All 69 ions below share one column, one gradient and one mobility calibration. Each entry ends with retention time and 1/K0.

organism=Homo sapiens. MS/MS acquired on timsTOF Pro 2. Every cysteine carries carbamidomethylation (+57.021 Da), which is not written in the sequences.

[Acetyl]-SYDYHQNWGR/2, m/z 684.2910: 50.3 min, 1/K0 0.984
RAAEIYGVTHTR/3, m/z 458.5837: 28.6 min, 1/K0 0.793
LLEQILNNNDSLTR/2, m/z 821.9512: 73.8 min, 1/K0 1.079
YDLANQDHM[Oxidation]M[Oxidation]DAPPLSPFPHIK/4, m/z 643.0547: 66.9 min, 1/K0 0.948
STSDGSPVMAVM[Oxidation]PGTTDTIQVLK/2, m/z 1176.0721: 76.2 min, 1/K0 1.278
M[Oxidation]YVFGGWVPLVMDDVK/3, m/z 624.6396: 101.0 min, 1/K0 0.938
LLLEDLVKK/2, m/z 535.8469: 66.8 min, 1/K0 0.929
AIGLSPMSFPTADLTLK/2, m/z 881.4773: 92.8 min, 1/K0 1.139
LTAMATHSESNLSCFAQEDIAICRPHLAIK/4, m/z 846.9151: 72.6 min, 1/K0 1.048
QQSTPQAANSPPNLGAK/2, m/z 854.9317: 39.4 min, 1/K0 1.068
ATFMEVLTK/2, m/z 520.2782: 67.8 min, 1/K0 0.867
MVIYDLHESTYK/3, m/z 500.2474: 56.6 min, 1/K0 0.848
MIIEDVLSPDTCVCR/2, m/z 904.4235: 79.5 min, 1/K0 1.126
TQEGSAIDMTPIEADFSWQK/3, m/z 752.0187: 86.4 min, 1/K0 1.000
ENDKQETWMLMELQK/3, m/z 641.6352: 72.0 min, 1/K0 0.925
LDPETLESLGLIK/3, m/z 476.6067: 87.4 min, 1/K0 0.817
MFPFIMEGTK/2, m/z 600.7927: 82.5 min, 1/K0 0.919
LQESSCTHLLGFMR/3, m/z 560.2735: 63.2 min, 1/K0 0.843
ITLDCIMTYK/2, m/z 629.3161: 72.5 min, 1/K0 0.966
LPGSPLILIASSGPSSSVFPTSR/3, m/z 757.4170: 95.8 min, 1/K0 1.030
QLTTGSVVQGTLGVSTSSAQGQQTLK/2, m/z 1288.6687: 67.8 min, 1/K0 1.351
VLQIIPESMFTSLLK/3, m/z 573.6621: 103.3 min, 1/K0 0.898
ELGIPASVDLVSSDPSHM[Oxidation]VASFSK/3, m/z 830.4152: 80.4 min, 1/K0 0.991
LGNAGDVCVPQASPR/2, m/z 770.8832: 50.0 min, 1/K0 1.064
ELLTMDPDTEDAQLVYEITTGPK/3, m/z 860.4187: 98.0 min, 1/K0 1.058
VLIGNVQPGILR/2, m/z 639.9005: 71.2 min, 1/K0 0.991
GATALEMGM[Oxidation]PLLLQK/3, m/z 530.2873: 75.7 min, 1/K0 0.843
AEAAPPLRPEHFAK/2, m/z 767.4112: 39.3 min, 1/K0 1.080
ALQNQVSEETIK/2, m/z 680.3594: 44.5 min, 1/K0 0.987
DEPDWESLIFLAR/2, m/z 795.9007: 102.4 min, 1/K0 1.056
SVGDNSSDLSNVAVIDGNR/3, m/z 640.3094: 61.6 min, 1/K0 0.928
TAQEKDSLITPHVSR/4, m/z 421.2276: 36.7 min, 1/K0 0.802
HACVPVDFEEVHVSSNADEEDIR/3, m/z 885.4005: 63.2 min, 1/K0 1.051
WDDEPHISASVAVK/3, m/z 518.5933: 57.5 min, 1/K0 0.912
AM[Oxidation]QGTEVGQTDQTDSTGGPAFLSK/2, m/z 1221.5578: 57.4 min, 1/K0 1.346
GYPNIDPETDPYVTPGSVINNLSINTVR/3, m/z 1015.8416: 93.5 min, 1/K0 1.059
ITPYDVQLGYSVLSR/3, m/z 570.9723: 82.2 min, 1/K0 0.891
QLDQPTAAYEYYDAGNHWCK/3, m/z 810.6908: 62.8 min, 1/K0 1.055
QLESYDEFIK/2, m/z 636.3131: 63.9 min, 1/K0 0.955
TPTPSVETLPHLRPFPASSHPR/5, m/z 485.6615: 59.4 min, 1/K0 0.837
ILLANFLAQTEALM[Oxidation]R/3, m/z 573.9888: 95.3 min, 1/K0 0.885
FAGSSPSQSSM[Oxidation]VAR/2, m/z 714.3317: 31.7 min, 1/K0 0.995
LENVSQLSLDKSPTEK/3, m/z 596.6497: 53.7 min, 1/K0 0.887
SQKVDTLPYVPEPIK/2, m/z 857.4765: 64.4 min, 1/K0 1.113
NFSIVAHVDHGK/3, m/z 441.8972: 28.6 min, 1/K0 0.751
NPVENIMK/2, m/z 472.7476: 47.5 min, 1/K0 0.848
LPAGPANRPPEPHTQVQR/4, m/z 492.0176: 35.8 min, 1/K0 0.858
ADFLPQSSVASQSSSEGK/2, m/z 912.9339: 55.2 min, 1/K0 1.132
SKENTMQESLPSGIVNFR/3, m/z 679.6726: 68.0 min, 1/K0 0.898
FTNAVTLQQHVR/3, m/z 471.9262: 43.1 min, 1/K0 0.825
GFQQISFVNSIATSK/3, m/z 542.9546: 75.6 min, 1/K0 0.856
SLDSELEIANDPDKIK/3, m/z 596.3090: 62.3 min, 1/K0 0.938
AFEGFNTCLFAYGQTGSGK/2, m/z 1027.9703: 82.8 min, 1/K0 1.192
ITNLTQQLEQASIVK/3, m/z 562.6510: 74.3 min, 1/K0 0.847
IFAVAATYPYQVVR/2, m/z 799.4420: 77.4 min, 1/K0 1.124
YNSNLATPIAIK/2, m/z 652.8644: 60.9 min, 1/K0 0.980
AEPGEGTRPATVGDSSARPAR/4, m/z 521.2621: 28.4 min, 1/K0 0.867
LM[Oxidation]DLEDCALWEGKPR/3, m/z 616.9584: 63.3 min, 1/K0 0.927
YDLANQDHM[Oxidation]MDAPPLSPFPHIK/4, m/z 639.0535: 72.1 min, 1/K0 0.925
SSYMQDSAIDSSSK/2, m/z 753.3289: 41.9 min, 1/K0 1.024
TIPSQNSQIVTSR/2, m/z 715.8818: 41.5 min, 1/K0 1.012
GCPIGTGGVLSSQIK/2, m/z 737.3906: 59.4 min, 1/K0 1.070
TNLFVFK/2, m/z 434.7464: 65.5 min, 1/K0 0.796
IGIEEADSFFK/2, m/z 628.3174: 77.0 min, 1/K0 0.943
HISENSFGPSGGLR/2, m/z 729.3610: 43.8 min, 1/K0 1.016
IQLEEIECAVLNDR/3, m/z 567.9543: 85.8 min, 1/K0 0.874
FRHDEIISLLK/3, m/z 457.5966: 61.4 min, 1/K0 0.830
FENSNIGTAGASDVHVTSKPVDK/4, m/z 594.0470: 45.6 min, 1/K0 0.923
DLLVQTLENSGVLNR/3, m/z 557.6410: 90.0 min, 1/K0 0.858